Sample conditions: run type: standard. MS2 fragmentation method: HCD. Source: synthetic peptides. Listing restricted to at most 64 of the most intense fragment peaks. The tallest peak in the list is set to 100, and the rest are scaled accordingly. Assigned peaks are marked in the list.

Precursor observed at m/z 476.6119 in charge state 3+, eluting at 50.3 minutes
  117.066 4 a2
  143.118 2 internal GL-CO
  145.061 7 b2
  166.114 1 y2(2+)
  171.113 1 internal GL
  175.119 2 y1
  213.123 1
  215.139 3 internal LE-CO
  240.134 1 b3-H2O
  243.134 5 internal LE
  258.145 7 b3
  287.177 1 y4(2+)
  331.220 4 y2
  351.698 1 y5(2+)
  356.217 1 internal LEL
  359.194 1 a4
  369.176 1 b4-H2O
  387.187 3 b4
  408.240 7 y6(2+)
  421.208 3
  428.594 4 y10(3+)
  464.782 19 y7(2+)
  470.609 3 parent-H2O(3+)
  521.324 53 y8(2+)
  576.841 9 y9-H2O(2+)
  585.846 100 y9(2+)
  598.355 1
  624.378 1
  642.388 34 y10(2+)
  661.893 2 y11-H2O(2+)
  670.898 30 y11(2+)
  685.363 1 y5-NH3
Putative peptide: SGLELLLELERR
ID confidence: 99%
Chemical formula: C62H110N18O20; Monoisotopic mass: 1426.8144 Da; Intensity explained: 98%; Bond coverage: 10 of 11; Observed mass: 1426.814 Da